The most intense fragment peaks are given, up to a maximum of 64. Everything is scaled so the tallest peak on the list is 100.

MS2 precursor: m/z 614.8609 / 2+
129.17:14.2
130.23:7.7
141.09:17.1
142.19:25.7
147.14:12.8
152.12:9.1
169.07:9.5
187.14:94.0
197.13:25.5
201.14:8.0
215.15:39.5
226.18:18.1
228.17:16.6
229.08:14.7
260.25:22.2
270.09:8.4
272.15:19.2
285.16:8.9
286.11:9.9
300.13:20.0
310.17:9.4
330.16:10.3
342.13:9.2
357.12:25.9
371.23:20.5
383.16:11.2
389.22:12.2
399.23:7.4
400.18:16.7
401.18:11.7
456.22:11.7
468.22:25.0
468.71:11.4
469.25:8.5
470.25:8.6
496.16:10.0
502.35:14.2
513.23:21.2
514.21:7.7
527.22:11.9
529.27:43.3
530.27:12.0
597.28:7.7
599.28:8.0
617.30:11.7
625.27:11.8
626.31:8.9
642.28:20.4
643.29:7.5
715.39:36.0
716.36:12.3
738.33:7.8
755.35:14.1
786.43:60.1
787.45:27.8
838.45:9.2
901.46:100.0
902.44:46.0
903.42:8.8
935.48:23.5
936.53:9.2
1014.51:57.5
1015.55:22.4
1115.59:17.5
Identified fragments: y1+ +K = 147.14, y2+ +I = 260.25, y3+ +E = 389.22, y4+ +L = 502.35, y6+ +VN = 715.39, y7+ +A = 786.43, y8+ +D = 901.46, y9+ +I = 1014.51, y10+ +T = 1115.59, b2+ +LT = 215.15, b5+ +IDA = 514.21, y3-H2O+ = 371.23, y5-NH3+ = 599.28, b2-H2O+ = 197.13, b3-H2O+ = 310.17, b5-H2O+ = 496.16, a2+ = 187.14, a3+ = 300.13, y6+ iso1 = 716.36, y7+ iso1 = 787.45, y8+ iso1 = 902.44, y9+ iso1 = 1015.55
Suggested sequence: LTIDAVNLEIK - high
PTMs: none
Calculated monoisotopic mass: 1227.7075 Da
Bond coverage: 9 of 10
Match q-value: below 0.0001
Measured neutral mass: 1227.707 Da
Stretches of unproven order: V6-N7

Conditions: Organism: Trichodesmium erythraeum IMS101. The digesting enzyme was trypsin. Acquisition was done on Orbitrap Fusion. Fragment masses are of low resolution, good to about 0.5 m/z.